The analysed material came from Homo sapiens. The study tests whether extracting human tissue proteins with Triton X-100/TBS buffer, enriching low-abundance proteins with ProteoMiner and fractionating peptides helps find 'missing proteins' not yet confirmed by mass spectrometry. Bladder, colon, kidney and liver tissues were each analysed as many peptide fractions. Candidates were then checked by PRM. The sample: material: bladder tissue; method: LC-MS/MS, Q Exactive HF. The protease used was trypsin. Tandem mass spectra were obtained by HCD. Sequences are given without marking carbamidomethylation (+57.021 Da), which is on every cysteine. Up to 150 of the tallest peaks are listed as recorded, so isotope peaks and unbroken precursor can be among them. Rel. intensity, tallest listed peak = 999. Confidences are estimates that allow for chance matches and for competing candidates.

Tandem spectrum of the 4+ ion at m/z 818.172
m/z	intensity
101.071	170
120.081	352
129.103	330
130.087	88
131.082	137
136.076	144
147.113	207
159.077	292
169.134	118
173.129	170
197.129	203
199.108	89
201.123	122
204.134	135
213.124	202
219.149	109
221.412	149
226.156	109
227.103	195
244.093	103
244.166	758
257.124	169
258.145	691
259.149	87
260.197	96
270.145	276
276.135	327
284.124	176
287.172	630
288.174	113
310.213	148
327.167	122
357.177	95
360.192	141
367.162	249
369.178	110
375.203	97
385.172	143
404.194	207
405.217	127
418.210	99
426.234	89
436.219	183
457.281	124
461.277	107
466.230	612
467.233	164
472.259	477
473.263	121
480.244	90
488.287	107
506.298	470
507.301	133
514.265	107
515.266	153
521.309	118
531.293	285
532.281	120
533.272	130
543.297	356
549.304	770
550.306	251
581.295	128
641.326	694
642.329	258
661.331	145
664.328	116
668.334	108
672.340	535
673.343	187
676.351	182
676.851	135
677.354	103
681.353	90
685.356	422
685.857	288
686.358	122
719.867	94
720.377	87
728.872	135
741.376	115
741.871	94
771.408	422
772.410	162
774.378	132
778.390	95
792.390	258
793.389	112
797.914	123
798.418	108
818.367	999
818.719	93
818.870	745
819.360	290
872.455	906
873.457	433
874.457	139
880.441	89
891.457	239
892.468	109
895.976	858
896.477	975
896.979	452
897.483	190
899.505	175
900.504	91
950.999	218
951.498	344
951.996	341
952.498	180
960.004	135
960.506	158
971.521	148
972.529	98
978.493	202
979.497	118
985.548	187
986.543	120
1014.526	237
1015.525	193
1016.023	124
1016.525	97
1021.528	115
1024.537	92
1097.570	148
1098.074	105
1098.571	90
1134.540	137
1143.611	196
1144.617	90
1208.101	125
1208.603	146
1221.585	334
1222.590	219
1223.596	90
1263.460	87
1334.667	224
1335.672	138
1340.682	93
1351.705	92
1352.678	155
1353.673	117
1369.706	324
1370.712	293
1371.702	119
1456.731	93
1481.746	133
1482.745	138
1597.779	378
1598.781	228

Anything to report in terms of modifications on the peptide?
Yes, the peptide is modified: carbamylation on the N-terminus.

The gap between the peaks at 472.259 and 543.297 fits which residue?
Here the gap is 71.038, a match for alanine (A) with its residue mass of 71.037.

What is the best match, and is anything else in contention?
[Carbamyl]-KYTLPPGVDPTQVSSSLSPEGTLTVEAPMPK
How sure: 0.99

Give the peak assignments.
mz,ion
872.455,y8
549.304,b4
244.166,y2
466.230,internal-PPGVD
672.340,y6
472.259,y4
873.457,y8 isotope
771.408,y7
685.356,y13++
543.297,y5
129.103,y1-H2O
1369.706,y13
1370.712,y13 isotope
685.857,y13++ isotope
531.293,b4-H2O
550.306,b4 isotope
1014.526,b9
147.113,y1
1143.611,y11
1015.525,b9 isotope
985.548,y9
673.343,y6 isotope
436.219,b3
676.351,y13-H2O++
284.124,internal-PEG
899.505,b8
101.071,immonium Q
467.233,internal-PPGVD isotope
772.410,y7 isotope
1352.678,y13-NH3
136.076,immonium Y
385.172,internal-PEGT
874.457,y8 2nd isotope
676.851,y13-H2O++ isotope
728.872,y14++
327.167,internal-PTQ
686.358,y13++ 2nd isotope
473.263,y4 isotope
986.543,y9 isotope
532.281,b4-NH3
521.309,a4
1353.673,y13-NH3 isotope
369.178,internal-PGVD
226.156,y2-H2O
677.354,y13-H2O++ 2nd isotope
418.210,b3-H2O
1016.525,b9 2nd isotope
375.203,y3
719.867,y14-H2O++
1340.682,b12
1456.731,y14
1351.705,y13-H2O
900.504,b8 isotope
1144.617,y11 isotope
426.234,internal-PTQV
130.087,y1-NH3
Probable co-eluting peptide: SAVFQQPVIFLGADVTHPPAGDGK, 3+, precursor 817.76. Ions: b2 159.077, y2 204.134, b3 258.145, b4 405.217, b5 533.272, y7 641.326, b6 661.331, y8 778.390, y13 1221.585, y14 1334.667, y15 1481.746